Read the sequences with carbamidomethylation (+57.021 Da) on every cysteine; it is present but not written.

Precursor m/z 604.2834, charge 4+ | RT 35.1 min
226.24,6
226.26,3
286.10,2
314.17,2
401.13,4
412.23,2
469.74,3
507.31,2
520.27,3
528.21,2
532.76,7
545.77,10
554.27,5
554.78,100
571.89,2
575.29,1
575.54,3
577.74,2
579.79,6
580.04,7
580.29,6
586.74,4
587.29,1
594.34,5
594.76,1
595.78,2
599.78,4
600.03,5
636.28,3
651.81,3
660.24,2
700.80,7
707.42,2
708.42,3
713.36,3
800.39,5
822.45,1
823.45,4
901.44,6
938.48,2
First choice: HKGSHS[Phospho]GTGGSVVELTSTSSHGPK, unlikely, 25%; or HKGS[Phospho]HSGTGGSVVELTSTSSHGPK, unlikely, 25%; or HKGSHSGTGGS[Phospho]VVELTSTSSHGPK, unlikely, 25%; or HKGSHSGT[Phospho]GGSVVELTSTSSHGPK, unlikely, 10%
The site of the modification is ambiguous.
Organism: Arabidopsis thaliana
Precursor neutral mass: 2413.104 Da
Interpreted peaks under the best match: b11-H2O++ at 528.21 | b12-H2O++ at 577.74 | precursor-H3PO4++++ at 579.79 | precursor-H3PO4++++ iso1 at 580.04 | precursor-H3PO4++++ iso2 at 580.29 | b12++ at 586.74 | b13-H3PO4++ at 587.29 | precursor-H2O++++ at 599.78 | precursor-NH3++++ at 600.03 | b13++ at 636.28 | b14-H3PO4++ at 651.81 | b14++ at 700.80 | y7 at 713.36 | y8 at 800.39 | y9 at 901.44

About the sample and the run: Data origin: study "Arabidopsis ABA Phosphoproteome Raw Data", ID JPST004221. The sample under study is from Arabidopsis thaliana. Digested with trypsin. Setup: Q Exactive, HCD.